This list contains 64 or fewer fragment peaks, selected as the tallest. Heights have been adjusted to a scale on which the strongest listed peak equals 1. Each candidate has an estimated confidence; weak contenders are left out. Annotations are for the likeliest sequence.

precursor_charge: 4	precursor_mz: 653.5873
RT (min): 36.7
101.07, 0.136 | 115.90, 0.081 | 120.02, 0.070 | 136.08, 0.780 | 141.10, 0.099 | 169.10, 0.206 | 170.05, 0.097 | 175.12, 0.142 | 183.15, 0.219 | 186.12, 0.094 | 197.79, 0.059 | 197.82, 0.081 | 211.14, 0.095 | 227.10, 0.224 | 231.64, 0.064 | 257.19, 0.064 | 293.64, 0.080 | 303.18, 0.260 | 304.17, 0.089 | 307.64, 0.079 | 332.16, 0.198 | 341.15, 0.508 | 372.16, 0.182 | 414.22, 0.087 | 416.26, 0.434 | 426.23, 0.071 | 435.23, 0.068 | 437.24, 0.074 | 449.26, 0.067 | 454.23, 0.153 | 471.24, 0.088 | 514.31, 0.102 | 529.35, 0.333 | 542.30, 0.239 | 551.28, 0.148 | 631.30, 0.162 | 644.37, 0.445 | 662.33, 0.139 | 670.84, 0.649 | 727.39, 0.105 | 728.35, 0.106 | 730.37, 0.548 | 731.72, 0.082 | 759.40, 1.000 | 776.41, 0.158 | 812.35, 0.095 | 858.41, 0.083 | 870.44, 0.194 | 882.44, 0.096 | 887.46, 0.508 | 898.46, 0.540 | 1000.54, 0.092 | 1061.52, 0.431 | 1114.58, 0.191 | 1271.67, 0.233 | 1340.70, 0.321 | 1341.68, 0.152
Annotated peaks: 101.07: immonium Q, 136.08: immonium Y, 141.10: internal PA-CO, 169.10: internal PA, 175.12: y1+, 183.15: internal PL-CO, 186.12: internal KG, 211.14: internal PL, 227.10: internal PE, 303.18: y2+, 307.64: b5-NH3++, 332.16: internal PAY, 341.15: internal PEN, 372.16: internal GWQ, 414.22: b7++, 416.26: y3+, 435.23: y7-H2O++, 437.24: internal PLPE, 454.23: internal LPEN, 529.35: y4+, 542.30: internal PAYPL, 551.28: internal PLPEN, 631.30: b5+, 644.37: y5+, 662.33: y11-NH3++, 670.84: y11++, 727.39: y12++, 730.37: b6+, 759.40: y6+, 870.44: y7-NH3+, 887.46: y7+, 898.46: b8+, 1000.54: y8+, 1061.52: b9+, 1114.58: y9+, 1271.67: b11+, 1340.70: y11+
Proposed sequence: MKGWQVPAYPLPENLQDDIIQR 99%
Modifications: none
Elemental formula: C118H183N31O34S
Matched intensity: 85%
Backbone bonds with an ion: 16 of 21
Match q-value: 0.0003
Protein: Glutamate decarboxylase (CPZ25_017700, A0A4P9CDW7)
Protein positions: 402-423
Organism: Eubacterium maltosivorans
Precursor neutral mass: 2610.320 Da
Residues the ladder does not order: M1-Q5, P12-E13

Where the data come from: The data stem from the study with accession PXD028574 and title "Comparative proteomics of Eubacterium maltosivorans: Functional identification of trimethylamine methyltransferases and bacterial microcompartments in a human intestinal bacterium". This one is from Eubacterium maltosivorans. Protein digestion was performed with trypsin. Spectra were acquired by HCD fragmentation; the instrument was Orbitrap Exploris 480.